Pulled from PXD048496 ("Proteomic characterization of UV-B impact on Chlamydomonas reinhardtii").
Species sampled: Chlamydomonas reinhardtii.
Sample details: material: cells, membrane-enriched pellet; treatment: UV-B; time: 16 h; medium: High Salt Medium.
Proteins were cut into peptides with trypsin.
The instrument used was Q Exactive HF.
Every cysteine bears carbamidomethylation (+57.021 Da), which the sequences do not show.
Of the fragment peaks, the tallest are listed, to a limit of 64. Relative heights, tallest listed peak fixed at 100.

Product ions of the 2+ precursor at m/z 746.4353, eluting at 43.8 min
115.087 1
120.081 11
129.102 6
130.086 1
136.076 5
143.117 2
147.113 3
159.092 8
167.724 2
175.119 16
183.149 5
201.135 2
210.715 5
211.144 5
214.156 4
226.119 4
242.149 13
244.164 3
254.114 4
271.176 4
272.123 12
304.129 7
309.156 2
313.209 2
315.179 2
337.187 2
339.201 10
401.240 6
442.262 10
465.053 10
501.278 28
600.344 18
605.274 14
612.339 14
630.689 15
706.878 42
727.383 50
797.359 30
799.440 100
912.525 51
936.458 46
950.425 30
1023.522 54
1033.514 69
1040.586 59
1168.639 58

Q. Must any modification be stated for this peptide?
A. No, nothing to report.

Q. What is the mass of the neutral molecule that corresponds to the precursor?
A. By the relation M = (m/z − 1.00728) × 2, M is 1490.856 Da.

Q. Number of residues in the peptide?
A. Number of residues: 14.

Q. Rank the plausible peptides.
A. IPLQQLAQVPASAR (99%)

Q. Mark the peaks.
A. y1 175.119, y5 501.278, y6 600.344, y8 799.440, y9 912.525, y10 1040.586, y11 1168.639, b2 211.144, y3-H2O 315.179, a2 183.149, internal-LQ-CO 214.156, internal-LQ 242.149, internal-PLQ 339.201

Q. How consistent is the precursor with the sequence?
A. The mass error is -0.6 ppm, as the calculated m/z is 746.4357.

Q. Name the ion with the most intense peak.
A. What appears at m/z 799.440 is y8, namely the last 8 residues (AQVPASAR), charge 1+.

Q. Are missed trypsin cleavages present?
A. None present.